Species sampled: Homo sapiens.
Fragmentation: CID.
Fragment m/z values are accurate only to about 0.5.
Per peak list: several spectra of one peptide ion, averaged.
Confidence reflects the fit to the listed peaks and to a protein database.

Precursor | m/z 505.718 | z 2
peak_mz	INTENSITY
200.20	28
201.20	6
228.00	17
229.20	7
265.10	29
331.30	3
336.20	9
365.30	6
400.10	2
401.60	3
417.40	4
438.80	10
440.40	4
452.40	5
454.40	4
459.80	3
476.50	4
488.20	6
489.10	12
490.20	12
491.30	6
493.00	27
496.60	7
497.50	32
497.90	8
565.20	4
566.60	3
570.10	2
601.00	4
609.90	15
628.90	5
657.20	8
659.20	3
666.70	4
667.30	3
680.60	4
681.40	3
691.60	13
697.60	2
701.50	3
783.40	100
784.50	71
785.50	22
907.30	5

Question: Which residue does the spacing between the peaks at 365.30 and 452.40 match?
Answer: Gap of 87.10 observed, consistent with residue mass 87.03 for serine (S).

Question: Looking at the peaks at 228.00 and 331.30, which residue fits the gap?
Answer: The difference is 103.30, which corresponds to cysteine (C), residue mass 103.01.

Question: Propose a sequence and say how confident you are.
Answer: NICDISCDK
Est. probability: 98%

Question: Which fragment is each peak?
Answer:
| m/z | ion |
|---|---|
| 200.20 | a2 |
| 228.00 | b2 |
| 331.30 | b3 |
| 365.30 | y3 |
| 452.40 | y4 |
| 783.40 | y7 |

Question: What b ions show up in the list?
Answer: b2 and b3.